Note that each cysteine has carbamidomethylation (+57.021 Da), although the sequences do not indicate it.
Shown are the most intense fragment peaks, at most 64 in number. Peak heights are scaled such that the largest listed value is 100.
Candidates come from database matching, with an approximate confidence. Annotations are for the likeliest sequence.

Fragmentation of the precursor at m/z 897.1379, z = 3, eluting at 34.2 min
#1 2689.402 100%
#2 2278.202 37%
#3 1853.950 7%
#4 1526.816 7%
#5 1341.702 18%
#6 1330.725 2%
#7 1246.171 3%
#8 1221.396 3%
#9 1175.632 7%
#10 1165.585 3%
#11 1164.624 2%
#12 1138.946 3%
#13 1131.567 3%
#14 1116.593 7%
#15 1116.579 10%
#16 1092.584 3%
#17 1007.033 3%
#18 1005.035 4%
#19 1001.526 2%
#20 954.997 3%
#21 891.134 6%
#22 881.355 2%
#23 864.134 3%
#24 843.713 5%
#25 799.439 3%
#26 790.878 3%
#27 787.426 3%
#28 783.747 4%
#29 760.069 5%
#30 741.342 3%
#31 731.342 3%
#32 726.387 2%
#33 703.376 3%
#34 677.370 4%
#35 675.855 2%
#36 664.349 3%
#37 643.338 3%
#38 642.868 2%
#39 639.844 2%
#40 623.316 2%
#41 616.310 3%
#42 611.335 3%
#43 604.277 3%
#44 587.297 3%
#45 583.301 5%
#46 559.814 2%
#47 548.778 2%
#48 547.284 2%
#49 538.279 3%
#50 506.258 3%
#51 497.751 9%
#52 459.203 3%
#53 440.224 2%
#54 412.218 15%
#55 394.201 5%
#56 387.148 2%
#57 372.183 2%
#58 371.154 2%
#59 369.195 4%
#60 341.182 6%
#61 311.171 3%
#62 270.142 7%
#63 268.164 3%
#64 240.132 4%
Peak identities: y3 +GHR = 369.20, y4 +H = 506.26, y10 = 1116.59, y13 +GPA = 1341.70, y20²⁺ = 1005.04, y23 +PTA = 2278.20, y26²⁺ +AAA = 1246.17, b3 +TPA = 270.14, b4 +A = 341.18, b5 +A = 412.22, y9-H2O = 1001.53, b5-H2O = 394.20, b15-H2O = 1330.73, p-H2O³⁺ = 891.13, p = 2689.40, int PVA = 268.16, int PAAA = 311.17, int PETIAV = 611.34
First choice: TPAAAPTATDPVAIAGPAPETIAVHGHR - 0.90
Modified residues: none | Calculated monoisotopic mass: 2688.3984 Da | Error: -2.4 ppm | From protein: Zinc-finger domain protein (CCNA_00189, A0A0H3C5C9) | Protein's organism: Caulobacter vibrioides | Residues whose order the peaks leave open: T1-P2, P6-A8, T9-A15, G16-A18, P19-V24, G26-R28

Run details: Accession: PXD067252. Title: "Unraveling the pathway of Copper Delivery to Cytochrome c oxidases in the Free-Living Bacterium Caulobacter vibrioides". The sample material stems from Caulobacter vibrioides NA1000. The protease here was trypsin. The measurements were made on timsTOF Pro.